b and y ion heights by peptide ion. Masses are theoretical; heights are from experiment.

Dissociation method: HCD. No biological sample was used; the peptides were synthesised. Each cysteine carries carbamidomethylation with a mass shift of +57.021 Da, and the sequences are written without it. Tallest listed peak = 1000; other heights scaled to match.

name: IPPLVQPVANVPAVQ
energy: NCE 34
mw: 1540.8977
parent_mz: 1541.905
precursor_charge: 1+
# mass/charge,INTENSITY,ion
211.144,333,b_2
246.145,193,y_2
308.197,491,b_3
414.235,807,y_4
421.281,211,b_4
513.303,88,y_5
520.349,438,b_5
648.408,1000,b_6
745.461,88,b_7
844.529,193,b_8
894.504,140,y_9
915.566,228,b_9
1029.609,263,b_10
1128.678,474,b_11
1428.821,105,y_14
//

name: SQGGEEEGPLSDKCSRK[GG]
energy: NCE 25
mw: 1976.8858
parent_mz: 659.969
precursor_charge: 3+
# mass/charge,INTENSITY,ion
216.098,190,b_2
273.119,20,b_3
497.740,10,y_7++
602.809,20,y_9++
631.320,90,y_10++
664.320,10,y_4
695.841,60,y_11++
760.362,90,y_12++
824.883,50,y_13++
853.394,110,y_14++
881.905,1000,y_15++
//

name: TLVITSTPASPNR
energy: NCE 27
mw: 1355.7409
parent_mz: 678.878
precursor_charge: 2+
# mass/charge,INTENSITY,ion
175.119,20,y_1
215.139,790,b_2
314.207,790,b_3
386.215,130,y_3
427.292,140,b_4
465.736,10,y_9++
473.247,20,y_4
522.278,40,y_10++
528.339,90,b_5
571.812,30,y_11++
615.371,20,b_6
641.337,730,y_6
716.419,20,b_7
742.384,250,y_7
829.416,520,y_8
930.464,1000,y_9
1043.548,660,y_10
1142.616,250,y_11
//